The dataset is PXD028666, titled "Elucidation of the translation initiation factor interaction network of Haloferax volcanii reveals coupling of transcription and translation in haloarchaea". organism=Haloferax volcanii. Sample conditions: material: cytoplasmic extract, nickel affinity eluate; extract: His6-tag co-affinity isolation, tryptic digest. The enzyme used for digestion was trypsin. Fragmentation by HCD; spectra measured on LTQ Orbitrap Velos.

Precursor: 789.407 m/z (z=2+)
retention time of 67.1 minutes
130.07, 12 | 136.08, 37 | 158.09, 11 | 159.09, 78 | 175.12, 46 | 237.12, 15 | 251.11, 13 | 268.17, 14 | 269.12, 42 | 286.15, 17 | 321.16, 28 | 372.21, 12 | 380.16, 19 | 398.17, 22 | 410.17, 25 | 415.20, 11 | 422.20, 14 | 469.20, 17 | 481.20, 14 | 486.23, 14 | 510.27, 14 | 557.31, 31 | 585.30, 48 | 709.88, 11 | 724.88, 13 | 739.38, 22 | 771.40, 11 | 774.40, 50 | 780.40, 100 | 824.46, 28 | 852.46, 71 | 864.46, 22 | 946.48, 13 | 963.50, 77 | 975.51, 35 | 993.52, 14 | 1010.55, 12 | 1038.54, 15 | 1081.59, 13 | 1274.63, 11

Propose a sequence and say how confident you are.
ERETVPGLWATYR
Confidence: almost certain

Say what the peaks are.
136.08 imm(Y)
158.09 y1-NH3
159.09 imm(W)
175.12 y1
268.17 internal-PGL
269.12 b2-NH3
286.15 b2
321.16 y2-NH3
398.17 b3-NH3
415.20 b3
422.20 y3-NH3
510.27 y4
724.88 y12++
780.40 prec-H2O++
864.46 b8-H2O
946.48 y8-NH3
963.50 y8

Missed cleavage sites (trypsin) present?
Missed cleavage count: 1; located after R2.

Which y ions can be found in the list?
y1, y4, y8 and y12.

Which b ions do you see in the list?
b2 and b3.

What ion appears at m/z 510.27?
m/z 510.27 is labelled y4, which refers to the last 4 residues (ATYR), charge 1+.